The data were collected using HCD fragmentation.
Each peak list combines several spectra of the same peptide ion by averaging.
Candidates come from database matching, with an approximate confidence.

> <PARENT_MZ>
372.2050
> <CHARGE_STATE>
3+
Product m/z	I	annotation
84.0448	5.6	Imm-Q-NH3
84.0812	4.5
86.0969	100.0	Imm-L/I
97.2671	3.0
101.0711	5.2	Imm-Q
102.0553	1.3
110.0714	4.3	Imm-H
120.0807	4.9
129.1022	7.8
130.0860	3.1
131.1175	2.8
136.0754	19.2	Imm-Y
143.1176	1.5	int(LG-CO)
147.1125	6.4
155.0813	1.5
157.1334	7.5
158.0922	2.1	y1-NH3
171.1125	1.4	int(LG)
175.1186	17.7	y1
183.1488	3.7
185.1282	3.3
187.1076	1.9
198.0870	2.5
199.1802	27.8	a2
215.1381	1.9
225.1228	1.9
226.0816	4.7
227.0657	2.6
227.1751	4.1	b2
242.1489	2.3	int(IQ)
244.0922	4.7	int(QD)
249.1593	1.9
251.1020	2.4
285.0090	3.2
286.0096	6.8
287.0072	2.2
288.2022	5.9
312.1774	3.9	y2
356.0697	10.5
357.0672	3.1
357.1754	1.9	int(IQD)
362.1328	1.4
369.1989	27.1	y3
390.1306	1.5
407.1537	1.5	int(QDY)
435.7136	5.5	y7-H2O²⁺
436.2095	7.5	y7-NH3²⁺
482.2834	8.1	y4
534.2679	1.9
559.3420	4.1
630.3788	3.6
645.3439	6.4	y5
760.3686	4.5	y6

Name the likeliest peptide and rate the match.
- LIQDYLGHR | confident